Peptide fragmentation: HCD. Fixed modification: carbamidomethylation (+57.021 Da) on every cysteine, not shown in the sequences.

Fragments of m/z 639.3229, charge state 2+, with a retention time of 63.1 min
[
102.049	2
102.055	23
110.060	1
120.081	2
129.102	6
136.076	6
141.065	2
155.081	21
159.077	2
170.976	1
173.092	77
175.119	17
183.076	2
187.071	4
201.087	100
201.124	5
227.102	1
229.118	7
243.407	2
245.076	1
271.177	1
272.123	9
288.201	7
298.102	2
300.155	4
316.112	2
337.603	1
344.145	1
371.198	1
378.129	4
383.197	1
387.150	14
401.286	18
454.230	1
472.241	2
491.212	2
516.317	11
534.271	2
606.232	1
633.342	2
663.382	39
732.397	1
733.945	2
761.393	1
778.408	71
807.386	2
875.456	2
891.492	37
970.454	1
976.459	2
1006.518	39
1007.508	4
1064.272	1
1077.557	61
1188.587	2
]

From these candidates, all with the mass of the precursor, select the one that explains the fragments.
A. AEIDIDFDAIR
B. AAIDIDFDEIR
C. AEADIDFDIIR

AEADIDFDIIR, choice C. Counting the matched b and y ions gives 4 for A, 4 for B and 12 for C.

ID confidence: almost certain, 99%
Peaks accounted for: b2 (201.087), a2 (173.092), y6 (778.408), y9 (1077.557), y8 (1006.518), y5 (663.382), y7 (891.492), imm(E) (102.055), y3 (401.286), y1 (175.119), b4 (387.150), y4 (516.317), b3 (272.123), internal DI (229.118), y2 (288.201), internal DI-28 (201.124), internal AD (187.071), internal ADI (300.155), internal DFD (378.129), internal EAD (316.112), internal DIDF (491.212), y10-18 (1188.587), internal AD-28 (159.077), b2-18 (183.076), internal EAD-18 (298.102), imm(F) (120.081), internal DID (344.145), y2-17 (271.177)